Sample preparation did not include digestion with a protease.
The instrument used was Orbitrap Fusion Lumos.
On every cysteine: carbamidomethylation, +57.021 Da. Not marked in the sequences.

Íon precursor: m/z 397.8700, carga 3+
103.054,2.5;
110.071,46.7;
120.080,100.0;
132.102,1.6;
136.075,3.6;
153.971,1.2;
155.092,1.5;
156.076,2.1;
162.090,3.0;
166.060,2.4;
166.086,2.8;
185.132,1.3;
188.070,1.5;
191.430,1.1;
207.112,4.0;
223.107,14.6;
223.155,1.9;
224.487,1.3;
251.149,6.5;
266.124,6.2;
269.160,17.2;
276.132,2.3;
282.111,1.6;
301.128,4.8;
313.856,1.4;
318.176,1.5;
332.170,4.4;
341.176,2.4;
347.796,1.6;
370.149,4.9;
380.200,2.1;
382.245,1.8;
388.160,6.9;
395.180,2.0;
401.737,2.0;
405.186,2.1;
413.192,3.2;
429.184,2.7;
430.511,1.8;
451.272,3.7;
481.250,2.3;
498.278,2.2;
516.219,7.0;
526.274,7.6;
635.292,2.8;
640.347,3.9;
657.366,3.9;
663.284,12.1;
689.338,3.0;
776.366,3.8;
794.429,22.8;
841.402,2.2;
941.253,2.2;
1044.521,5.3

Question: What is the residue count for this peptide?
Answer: It has 9 residues.

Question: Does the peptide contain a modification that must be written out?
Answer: No, there is none to report.

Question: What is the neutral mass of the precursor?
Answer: The m/z less the proton mass (1.00728), all multiplied by 3, is 1190.588 Da.

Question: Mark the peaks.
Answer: y(1) +L 132.102, y(2) +H 269.160, y(3) +I 382.245, y(5) +QF 657.366, y(6) +H 794.429, y(8) +SY 1044.521, b(5) 663.284, y(2)-H2O 251.149, y(5)-NH3 640.347, a(2) 207.112, a(5) 635.292, int(HQ) 266.124, int(QF) 276.132, int(YH) 301.128, int(SYH-H2O) 370.149, int(SYH) 388.160, int(HQF) 413.192, int(YHQ) 429.184, int(SYHQ) 516.219, int(HQFI) 526.274, imm H 110.071, imm F 120.080, imm Y 136.075

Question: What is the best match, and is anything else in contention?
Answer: {"FSYHQFIHL": "confident, 99%"}

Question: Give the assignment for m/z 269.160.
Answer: At m/z 269.160: y(2), corresponding to the last 2 residues (HL), charge 1+.